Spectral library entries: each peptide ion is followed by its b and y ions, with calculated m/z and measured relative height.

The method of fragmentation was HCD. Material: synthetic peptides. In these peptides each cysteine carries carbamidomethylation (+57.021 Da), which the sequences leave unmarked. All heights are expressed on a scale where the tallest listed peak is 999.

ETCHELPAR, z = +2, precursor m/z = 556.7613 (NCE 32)
175.119 410 y1
231.098 100 b2
343.209 989 y3
361.701 559 y6++
441.716 889 y7++
456.293 669 y4
492.240 310 y8++
585.336 999 y5
657.230 200 b5
722.394 809 y6
770.314 160 b6
882.425 250 y7

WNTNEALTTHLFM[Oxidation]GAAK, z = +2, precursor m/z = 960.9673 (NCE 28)
147.113 96 y1
218.150 385 y2
301.130 421 b2
346.208 337 y4
402.177 132 b3
493.244 108 y5
640.312 373 y6
641.315 96 b11++
645.263 120 b5
753.396 325 y7
760.382 144 y14++
810.906 999 y15++
829.384 96 b7
867.928 433 y16++
887.914 156 b16++
890.455 493 y8
930.432 132 b8
991.503 590 y9
1092.551 927 y10
1168.538 96 b10
1205.635 734 y11
1276.672 602 y12
1281.622 156 b11
1405.714 120 y13
1428.691 96 b12

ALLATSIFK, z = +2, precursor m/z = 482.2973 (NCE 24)
147.113 20 y1
185.128 759 b2
294.181 40 y2
298.213 190 b3
369.250 50 b4
390.237 270 y7++
407.265 10 y3
446.779 60 y8++
494.297 50 y4
595.345 240 y5
666.382 599 y6
779.466 999 y7
892.550 10 y8

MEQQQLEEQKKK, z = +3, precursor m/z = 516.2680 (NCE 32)
147.113 202 y1
261.090 480 b2
275.208 190 y2
389.149 126 b3
395.227 63 y6++
403.303 114 y3
451.769 114 y7++
515.798 89 y8++
517.208 38 b4
531.361 101 y4
579.828 177 y9++
643.857 506 y10++
645.266 89 b5
660.404 266 y5
708.378 999 y11++
789.446 417 y6
902.531 266 y7
1030.589 152 y8
1158.648 114 y9

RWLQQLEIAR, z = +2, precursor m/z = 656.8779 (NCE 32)
175.119 999 y1
246.156 80 y2
301.187 10 y5++
343.188 60 b2
356.698 100 b5++
359.240 589 y3
413.240 100 b6++
456.272 100 b3
477.761 110 b7++
488.283 60 y4
534.303 30 b8++
578.827 20 y9++
584.330 140 b4
601.367 90 y5
712.389 240 b5
729.425 100 y6
825.473 140 b6
857.484 130 y7
954.516 659 b7
970.568 220 y8
1067.600 180 b8
1138.637 330 b9
1156.647 450 y9

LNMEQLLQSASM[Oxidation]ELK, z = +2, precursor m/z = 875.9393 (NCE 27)
147.113 220 y1
228.134 649 b2
260.197 150 y2
359.175 260 b3
389.239 140 y3
488.217 240 b4
616.276 270 b5
623.307 280 y5
694.344 270 y6
729.360 430 b6
781.376 699 y7
842.444 150 b7
909.435 929 y8
1022.519 999 y9
1128.572 80 b10
1135.603 529 y10
1263.661 270 y11
1392.704 190 y12
1491.682 80 b13